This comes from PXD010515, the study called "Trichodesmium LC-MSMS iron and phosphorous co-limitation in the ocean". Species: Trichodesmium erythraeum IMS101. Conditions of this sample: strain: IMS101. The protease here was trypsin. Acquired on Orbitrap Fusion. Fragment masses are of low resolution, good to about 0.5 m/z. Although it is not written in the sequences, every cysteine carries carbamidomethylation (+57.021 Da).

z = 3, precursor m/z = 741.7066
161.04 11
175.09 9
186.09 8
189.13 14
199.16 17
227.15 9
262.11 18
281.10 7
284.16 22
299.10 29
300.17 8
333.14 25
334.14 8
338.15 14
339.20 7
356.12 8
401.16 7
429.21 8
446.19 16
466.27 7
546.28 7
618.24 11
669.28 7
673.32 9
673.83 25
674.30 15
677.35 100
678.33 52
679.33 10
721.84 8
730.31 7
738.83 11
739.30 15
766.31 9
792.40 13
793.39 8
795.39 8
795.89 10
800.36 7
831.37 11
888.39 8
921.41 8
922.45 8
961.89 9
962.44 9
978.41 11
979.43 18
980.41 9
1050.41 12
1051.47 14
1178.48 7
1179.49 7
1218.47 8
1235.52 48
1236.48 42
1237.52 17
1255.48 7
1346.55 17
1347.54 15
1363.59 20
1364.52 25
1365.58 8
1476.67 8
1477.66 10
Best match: TSIFNALIQGQEEDPNKYR (near certain)
PTMs: none; Molecular formula: C97H151N27O33; Theoretical neutral mass: 2222.0968 Da; Mass error: +0.5 ppm; Share of listed intensity explained: 54%; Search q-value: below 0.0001; Organism: Trichodesmium erythraeum; Precursor neutral mass: 2222.098 Da; Residues whose order the peaks leave open: T1-S2, P15-N16
Fragment matches: 175.09 [y1] | 338.15 [y2] | 466.27 [y3] | 677.35 [y5] | 792.40 [y6] | 921.41 [y7] | 1050.41 [y8] | 1178.48 [y9] | 1235.52 [y10] | 618.24 [y10++] | 1363.59 [y11] | 1476.67 [y12] | 739.30 [y12++] | 795.89 [y13++] | 831.37 [y14++] | 888.39 [y15++] | 961.89 [y16++] | 189.13 [b2] | 1218.47 [y10-NH3] | 1346.55 [y11-NH3] | 284.16 [b3-H2O] | 546.28 [b5-NH3] | 161.04 [a2] | 678.33 [y5 M+1] | 793.39 [y6 M+1] | 1179.49 [y9 M+1] | 1236.48 [y10 M+1] | 1347.54 [y11-NH3 M+1]